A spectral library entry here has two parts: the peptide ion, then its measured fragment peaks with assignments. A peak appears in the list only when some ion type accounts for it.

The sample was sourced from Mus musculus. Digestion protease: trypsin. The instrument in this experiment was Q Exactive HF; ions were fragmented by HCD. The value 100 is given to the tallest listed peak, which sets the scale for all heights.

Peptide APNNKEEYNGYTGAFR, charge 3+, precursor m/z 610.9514
#1 141.102 (19%) "a2"
#2 158.093 (4%) "y1-NH3"
#3 169.097 (9%) "b2"
#4 175.119 (16%) "y1"
#5 212.104 (5%) "PN internal"
#6 305.163 (5%) "y2-NH3"
#7 322.188 (5%) "y2"
#8 377.190 (6%) "y7-H2O 2+"
#9 386.188 (5%) "y7 2+"
#10 393.227 (5%) "y3"
#11 450.246 (50%) "y4"
#12 551.294 (100%) "y5"
#13 714.357 (23%) "y6"
#14 766.342 (5%) "b7-NH3"
#15 771.378 (45%) "y7"
#16 783.355 (8%) "b7"
#17 868.396 (4%) "y8-NH3"
#18 880.404 (5%) "y15 2+"
#19 885.423 (22%) "y8"
#20 946.438 (6%) "b8"
#21 1048.489 (8%) "y9"
#22 1117.500 (8%) "b10"
#23 1306.573 (5%) "y11"
Probability correct: 99%

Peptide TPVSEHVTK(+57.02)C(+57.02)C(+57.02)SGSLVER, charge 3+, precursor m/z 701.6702
#1 169.134 (28%) "PV-CO internal"
#2 171.113 (45%) "a2"
#3 175.119 (26%) "y1"
#4 197.129 (13%) "PV internal"
#5 199.108 (43%) "b2"
#6 209.139 (7%) "HV-CO internal"
#7 237.135 (13%) "HV internal"
#8 280.165 (12%) "b3-H2O"
#9 284.161 (6%) "PVS internal"
#10 298.177 (17%) "b3"
#11 304.162 (11%) "y2"
#12 354.141 (16%) "SEH internal"
#13 385.208 (9%) "b4"
#14 403.229 (11%) "y3"
#15 453.207 (18%) "VSEH internal"
#16 496.239 (9%) "b5-H2O"
#17 514.251 (6%) "b5"
#18 516.315 (8%) "y4"
#19 518.777 (7%) "b9 2+"
#20 550.264 (6%) "PVSEH internal"
#21 598.789 (7%) "b10 2+"
#22 602.616 (15%) "y15 3+"
#23 626.791 (24%) "y10 2+"
#24 633.297 (8%) "b6-H2O"
#25 635.633 (12%) "y16 3+"
#26 649.332 (8%) "PVSEHV internal"
#27 651.308 (10%) "b6"
#28 660.367 (36%) "y6"
#29 667.989 (90%) "y17 3+"
#30 677.317 (30%) "y11 2+"
#31 695.668 (17%) "precursor-H2O 3+"
#32 696.000 (25%) "precursor-NH3 3+"
#33 726.850 (21%) "y12 2+"
#34 747.401 (49%) "y7"
#35 750.375 (11%) "b7"
#36 795.379 (53%) "y13 2+"
#37 859.900 (16%) "y14 2+"
#38 894.415 (8%) "y15-H2O 2+"
#39 903.419 (100%) "y15 2+"
#40 907.431 (50%) "y8"
#41 943.946 (6%) "y16-H2O 2+"
#42 952.952 (52%) "y16 2+"
#43 1001.478 (17%) "y17 2+"
#44 1067.461 (56%) "y9"
#45 1252.575 (12%) "y10"
#46 1353.626 (37%) "y11"
#47 1452.690 (11%) "y12"
Probability correct: 90%